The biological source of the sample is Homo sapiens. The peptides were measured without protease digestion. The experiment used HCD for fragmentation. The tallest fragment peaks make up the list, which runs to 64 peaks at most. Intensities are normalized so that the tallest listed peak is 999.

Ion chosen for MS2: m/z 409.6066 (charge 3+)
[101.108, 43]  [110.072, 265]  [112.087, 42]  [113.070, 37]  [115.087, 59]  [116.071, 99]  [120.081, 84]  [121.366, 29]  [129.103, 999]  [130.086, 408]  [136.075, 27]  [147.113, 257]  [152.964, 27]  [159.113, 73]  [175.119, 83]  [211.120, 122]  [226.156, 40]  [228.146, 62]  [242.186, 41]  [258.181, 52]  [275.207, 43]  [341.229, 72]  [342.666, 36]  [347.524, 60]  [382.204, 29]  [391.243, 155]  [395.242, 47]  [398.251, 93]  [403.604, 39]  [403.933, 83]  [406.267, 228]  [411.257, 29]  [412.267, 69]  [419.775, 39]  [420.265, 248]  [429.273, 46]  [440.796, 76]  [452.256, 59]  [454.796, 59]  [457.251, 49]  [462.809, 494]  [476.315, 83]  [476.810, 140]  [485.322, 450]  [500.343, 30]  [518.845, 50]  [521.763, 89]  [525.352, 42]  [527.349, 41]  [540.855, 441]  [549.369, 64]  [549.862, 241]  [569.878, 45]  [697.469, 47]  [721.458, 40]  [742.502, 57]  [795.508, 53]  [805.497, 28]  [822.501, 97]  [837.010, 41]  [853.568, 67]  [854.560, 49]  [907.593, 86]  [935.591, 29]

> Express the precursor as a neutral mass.
The calculation (m/z − 1.00728) × 3 returns 1225.798 Da.

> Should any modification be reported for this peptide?
None.

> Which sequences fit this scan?
ARIAIRGTIKK
Chance of being right: 99%
Not ruled out: n/a

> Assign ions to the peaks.
101.108 = immonium K; 112.087 = immonium R-NH3; 129.103 = y1-H2O; 130.086 = y1-NH3; 147.113 = y1; 211.120 = b2-NH3; 228.146 = b2; 258.181 = y2-NH3; 275.207 = y2; 341.229 = b3; 395.242 = b4-NH3; 398.251 = int(AIRG); 403.604 = p-H2O+++; 403.933 = p-NH3+++; 411.257 = b8-H2O++; 412.267 = b4; 420.265 = b8++; 476.810 = b9++; 500.343 = y9++; 525.352 = b5; 540.855 = b10++; 569.878 = y10-NH3++; 822.501 = b8-NH3

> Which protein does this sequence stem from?
Protein-L-isoaspartate O-methyltransferase domain-containing protein 2 (PCMTD2, Q9NV79), residues 247 to 257.